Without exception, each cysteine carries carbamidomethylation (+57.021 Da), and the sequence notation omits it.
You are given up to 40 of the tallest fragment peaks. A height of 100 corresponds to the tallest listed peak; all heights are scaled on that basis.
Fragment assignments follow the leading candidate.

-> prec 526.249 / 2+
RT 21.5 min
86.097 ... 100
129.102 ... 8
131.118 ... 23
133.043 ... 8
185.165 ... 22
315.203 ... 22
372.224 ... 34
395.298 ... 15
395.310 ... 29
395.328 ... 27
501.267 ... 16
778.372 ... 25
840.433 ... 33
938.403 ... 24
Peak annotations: y3 +PAK = 315.203, y4 +G = 372.224, y5 +E = 501.267, y7 +NY = 778.372, y8 +C = 938.403, y1-18 = 129.102, imm(L/I) = 86.097, imm(C(cam)) = 133.043
Proposed sequence: ICNYEGPAK - 99%
Calculated mass: 1050.4804 Da
Share of listed intensity explained: 62%
Backbone bonds with an ion: 5 of 8
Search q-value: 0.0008
Source protein: Nuclear factor NF-kappa-B p100 subunit (NFKB2, Q00653)
Organism: Homo sapiens
Observed mass: 1050.483 Da

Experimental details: In terms of species, the sample is from Homo sapiens. Sample details: strain: U2OS; material: cells; genotype: stable HA-RelA expression; treatment: vehicle (DMSO); dose: 0.1% DMSO; time: 120 min; medium: DMEM with 10% FBS; extract: anti-HA RelA immunoprecipitation, TiO2 phosphopeptide enrichment. Cleaved with trypsin. Note that the data were acquired on Q Exactive HF with HCD fragmentation.